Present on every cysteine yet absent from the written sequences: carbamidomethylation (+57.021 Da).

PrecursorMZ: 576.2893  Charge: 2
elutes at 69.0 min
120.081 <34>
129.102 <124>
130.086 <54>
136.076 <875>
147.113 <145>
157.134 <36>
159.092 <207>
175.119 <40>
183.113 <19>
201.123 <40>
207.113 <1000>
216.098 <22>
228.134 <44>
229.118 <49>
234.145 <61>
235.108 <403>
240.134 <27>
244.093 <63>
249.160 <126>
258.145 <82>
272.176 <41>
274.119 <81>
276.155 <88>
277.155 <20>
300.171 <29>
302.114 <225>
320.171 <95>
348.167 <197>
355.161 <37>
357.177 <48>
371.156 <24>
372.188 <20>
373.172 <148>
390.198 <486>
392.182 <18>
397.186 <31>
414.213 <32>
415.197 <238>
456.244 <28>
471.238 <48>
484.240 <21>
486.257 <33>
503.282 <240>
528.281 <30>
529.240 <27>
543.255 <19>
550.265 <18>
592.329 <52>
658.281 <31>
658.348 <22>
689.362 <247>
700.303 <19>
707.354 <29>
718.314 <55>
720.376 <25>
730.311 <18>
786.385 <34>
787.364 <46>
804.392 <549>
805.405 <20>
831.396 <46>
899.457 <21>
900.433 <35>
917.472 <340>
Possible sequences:
#1 AYIDWINEK - secure, 99%
Calculated monoisotopic mass: 1150.5659 Da
Precursor error: -1.6 ppm
Explained intensity: 85%
Bonds covered: 7 of 8
Protein's organism: Homo sapiens
Precursor neutral mass: 1150.564 Da
Peak labels: y1-H2O = 129.102 | y1-NH3 = 130.086 | imm Y = 136.076 | y1 = 147.113 | imm W = 159.092 | int ID-CO = 201.123 | a2 = 207.113 | int NE-CO = 216.098 | int IN = 228.134 | int ID = 229.118 | b2 = 235.108 | int NE = 244.093 | int YI-CO = 249.160 | y2-H2O = 258.145 | int WI-CO = 272.176 | int DW-CO = 274.119 | y2 = 276.155 | int YI = 277.155 | int WI = 300.171 | int DW = 302.114 | int INE = 357.177 | y3-H2O = 372.188 | y3-NH3 = 373.172 | y3 = 390.198 | int YID = 392.182 | int WIN = 414.213 | int IDW = 415.197 | y4-NH3 = 486.257 | y4 = 503.282 | int IDWI = 528.281 | int DWIN = 529.240 | int WINE = 543.255 | y5 = 689.362 | y6-H2O = 786.385 | y6-NH3 = 787.364 | y6 = 804.392 | y7-H2O = 899.457 | y7 = 917.472

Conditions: The specimen is from Homo sapiens. The sample: clinical group: histologically normal; time: fetal; material: gut; extract: basic reversed-phase peptide fractionation; method: basic reversed-phase fractionation, LTQ Orbitrap Elite; fraction: 24. Fragmentation technique: HCD.